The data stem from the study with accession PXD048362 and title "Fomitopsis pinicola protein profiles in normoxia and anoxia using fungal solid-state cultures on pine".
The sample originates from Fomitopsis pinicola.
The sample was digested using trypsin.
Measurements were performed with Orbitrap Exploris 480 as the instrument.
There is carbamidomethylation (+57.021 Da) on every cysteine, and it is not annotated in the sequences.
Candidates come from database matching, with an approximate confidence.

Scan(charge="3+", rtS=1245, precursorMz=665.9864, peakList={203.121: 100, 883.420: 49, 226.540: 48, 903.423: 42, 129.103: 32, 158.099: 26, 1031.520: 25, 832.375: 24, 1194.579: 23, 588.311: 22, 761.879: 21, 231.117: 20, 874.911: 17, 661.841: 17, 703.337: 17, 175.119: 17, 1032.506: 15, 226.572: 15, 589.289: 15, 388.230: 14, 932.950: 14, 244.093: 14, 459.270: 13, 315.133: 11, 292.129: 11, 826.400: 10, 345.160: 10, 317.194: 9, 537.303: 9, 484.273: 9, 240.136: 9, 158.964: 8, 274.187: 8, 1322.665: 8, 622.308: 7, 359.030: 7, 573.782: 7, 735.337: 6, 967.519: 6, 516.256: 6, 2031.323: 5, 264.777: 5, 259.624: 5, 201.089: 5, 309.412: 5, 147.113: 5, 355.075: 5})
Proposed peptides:
1. MVNEAEKYKAEDEAAAAR | 99%
Mass error: +0.3 ppm
Intensity explained: 67%
Bond coverage: 15 of 17
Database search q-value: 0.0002
From protein: Transcriptional coregulator SSA1 (FOMPIDRAFT_1021155, S8ET35)
Position in protein: 517-534
Order not shown by the fragments: A5-E6
What each peak is:
175.119 y1 +R
317.194 y3 +AA
388.230 y4 +A
459.270 y5 +A
588.311 y6 +E
703.337 y7 +D
832.375 y8 +E
903.423 y9 +A
1031.520 y10 +K
516.256 y10(2+)
1194.579 y11 +Y
1322.665 y12 +K
661.841 y12(2+)
761.879 y14(2+) +AE
826.400 y15(2+) +E
883.420 y16(2+) +N
932.950 y17(2+) +V
622.308 y17(3+)
231.117 b2 +MV
345.160 b3 +N
874.911 y16-17(2+)
573.782 b10-18(2+)
203.121 a2
201.089 int(EA)
244.093 int(NE)
315.133 int(NEA)